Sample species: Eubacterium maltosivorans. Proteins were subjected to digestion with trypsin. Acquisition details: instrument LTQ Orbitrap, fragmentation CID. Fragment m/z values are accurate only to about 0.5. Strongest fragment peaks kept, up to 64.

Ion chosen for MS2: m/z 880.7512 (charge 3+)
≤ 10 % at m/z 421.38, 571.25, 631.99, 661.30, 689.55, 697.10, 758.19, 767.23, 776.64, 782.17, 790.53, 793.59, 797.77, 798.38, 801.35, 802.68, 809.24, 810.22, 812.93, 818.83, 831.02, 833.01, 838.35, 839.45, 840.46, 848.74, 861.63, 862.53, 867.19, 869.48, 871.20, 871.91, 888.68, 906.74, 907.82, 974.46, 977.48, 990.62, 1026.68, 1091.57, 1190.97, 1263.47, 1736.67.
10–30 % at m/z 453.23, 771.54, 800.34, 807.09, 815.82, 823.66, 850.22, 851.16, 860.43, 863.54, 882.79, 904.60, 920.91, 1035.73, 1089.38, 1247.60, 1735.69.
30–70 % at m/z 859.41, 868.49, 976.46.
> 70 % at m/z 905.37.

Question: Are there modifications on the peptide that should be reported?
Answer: Yes, the following: propionamide on C10, propionamide on C14 and oxidation on M18.

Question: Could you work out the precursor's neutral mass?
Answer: It comes to 2639.232 Da, via (m/z − 1.00728) × 3.

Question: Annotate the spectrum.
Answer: y6 661.30; y8 905.37; y8(2+) 453.23; y9 976.46; y10 1089.38; y14(2+) 790.53; y16(2+) 920.91; y19(2+) 1035.73; b5 571.25; b8 800.34; b14(2+) 776.64; b15(2+) 833.01; b16 1735.69; b16(2+) 868.49; b18(2+) 990.62; b22(2+) 1190.97; b23(2+) 1247.60; b14-H2O(2+) 767.23; b17-H2O(2+) 907.82; b16-H2O(2+) or a9 859.41; b8 isotope 801.35; y9 isotope 977.48; b16 isotope 1736.67

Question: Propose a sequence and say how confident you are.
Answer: DDKVISAASC(+71.04)TTNC(+71.04)LAPM(+15.99)ADTLNK (almost certain)

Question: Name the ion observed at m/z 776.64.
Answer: mz=776.64; ion=b14(2+); description=the first 14 residues (DDKVISAASCTTNC), charge 2+